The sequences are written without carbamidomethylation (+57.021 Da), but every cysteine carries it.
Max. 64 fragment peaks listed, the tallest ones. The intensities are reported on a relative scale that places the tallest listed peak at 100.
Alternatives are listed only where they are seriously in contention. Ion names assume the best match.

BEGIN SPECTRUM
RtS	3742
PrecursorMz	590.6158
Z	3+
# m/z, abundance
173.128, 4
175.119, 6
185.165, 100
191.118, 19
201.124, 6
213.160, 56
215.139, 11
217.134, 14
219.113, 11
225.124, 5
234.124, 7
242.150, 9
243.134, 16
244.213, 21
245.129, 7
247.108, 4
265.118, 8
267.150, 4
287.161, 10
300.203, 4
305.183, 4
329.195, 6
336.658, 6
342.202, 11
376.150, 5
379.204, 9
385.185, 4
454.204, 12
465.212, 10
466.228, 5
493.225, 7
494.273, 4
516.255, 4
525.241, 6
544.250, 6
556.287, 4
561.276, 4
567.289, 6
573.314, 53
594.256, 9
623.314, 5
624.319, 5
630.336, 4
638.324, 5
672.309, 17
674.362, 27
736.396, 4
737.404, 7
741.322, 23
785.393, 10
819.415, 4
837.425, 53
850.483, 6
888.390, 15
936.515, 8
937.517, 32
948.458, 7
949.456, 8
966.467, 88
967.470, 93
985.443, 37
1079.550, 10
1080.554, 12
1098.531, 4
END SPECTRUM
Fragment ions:
- y8, 985.443
- y6, 741.322
- a2, 191.118
- b6, 672.309
- y7, 888.390
- b2, 219.113
- y4, 465.212
- b7, 785.393
- y5, 594.256
- y8 2+, 493.225
- b5, 544.250
- y2-NH3, 201.124
- b6 2+, 336.658
- y3, 305.183
- y9, 1098.531
- a5, 516.255
Rank 1: FASTHQIPFFECSAK
Chance of being right: 0.99
Modifications: only the fixed ones
Elemental formula: C81H116N20O23S
Error: +0.7 ppm
Intensity explained: 19%
Species: Entamoeba histolytica
Observed mass: 1768.826 Da
Residues the ladder does not order: F1-A2, S3-H5, S13-K15

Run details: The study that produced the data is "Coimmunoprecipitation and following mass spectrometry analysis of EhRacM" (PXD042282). The origin of the sample is Entamoeba histolytica HM-1:IMSS. The protease used was trypsin. Instrument of acquisition: Orbitrap Fusion Lumos.